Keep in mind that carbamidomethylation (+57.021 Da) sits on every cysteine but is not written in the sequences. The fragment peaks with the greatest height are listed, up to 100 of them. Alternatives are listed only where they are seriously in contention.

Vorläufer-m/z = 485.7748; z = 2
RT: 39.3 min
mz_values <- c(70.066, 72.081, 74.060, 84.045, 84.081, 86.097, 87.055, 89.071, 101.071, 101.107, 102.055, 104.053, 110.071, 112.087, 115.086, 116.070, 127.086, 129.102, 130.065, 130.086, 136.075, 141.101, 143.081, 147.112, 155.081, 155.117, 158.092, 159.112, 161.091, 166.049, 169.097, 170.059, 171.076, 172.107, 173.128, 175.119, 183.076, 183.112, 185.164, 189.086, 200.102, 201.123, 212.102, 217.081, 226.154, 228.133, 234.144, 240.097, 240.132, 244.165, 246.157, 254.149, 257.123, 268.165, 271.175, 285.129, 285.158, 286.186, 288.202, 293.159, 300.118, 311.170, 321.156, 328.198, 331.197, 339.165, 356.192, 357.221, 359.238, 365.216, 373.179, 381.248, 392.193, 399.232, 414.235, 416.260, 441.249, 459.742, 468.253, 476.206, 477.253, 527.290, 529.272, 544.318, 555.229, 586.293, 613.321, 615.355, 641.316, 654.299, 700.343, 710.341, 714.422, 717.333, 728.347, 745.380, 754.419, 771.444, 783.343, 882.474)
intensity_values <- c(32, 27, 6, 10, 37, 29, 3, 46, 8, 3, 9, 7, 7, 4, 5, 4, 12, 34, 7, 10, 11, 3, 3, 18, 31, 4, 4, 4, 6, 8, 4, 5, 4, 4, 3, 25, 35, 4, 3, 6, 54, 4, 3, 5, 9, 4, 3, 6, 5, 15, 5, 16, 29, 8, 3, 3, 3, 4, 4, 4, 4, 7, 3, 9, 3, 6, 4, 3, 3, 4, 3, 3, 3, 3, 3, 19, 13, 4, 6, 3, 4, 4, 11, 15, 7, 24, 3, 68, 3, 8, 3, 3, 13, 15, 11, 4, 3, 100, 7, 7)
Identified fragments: y8 771.44 | y6 615.36 | b2 200.10 | b2-NH3 183.08 | b3 257.12 | imm L/I 86.10 | imm V 72.08 | y1 175.12 | y4 416.26 | y5 544.32 | y7 714.42 | imm Q-NH3 84.05 | a4 328.20 | imm Q 101.07 | y9-NH3 882.47 | b3-NH3 240.10 | b4-NH3 339.17 | y2 288.20 | y5-NH3 527.29 | imm R-NH3 112.09 | y1-NH3 158.09 | int. GVA 228.13 | b4 356.19 | a2 172.11 | y8-NH3 754.42 | y3 359.24 | y2-NH3 271.18 | y4-NH3 399.23
Suggested sequence: AQGVAQGAIR, almost certain
Formula: C40H71N15O13
Matched intensity: 46%
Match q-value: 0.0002
Organism: Macaca mulatta

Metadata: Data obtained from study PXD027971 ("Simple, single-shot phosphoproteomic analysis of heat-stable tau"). Organisms in this study: Macaca mulatta and Rattus norvegicus. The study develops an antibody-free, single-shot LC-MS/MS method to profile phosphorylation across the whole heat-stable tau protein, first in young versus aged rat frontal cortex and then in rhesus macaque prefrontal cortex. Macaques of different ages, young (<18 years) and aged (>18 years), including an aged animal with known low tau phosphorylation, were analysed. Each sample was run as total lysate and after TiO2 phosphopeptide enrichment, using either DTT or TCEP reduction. Experimental condition: material: dorsolateral prefrontal cortex; time: 19.5 years of age; age group: aged, low tau phosphorylation; extract: heat-stable fraction, total lysate (unenriched). Proteolytic enzyme: trypsin. The experiment used Q Exactive as its mass spectrometer.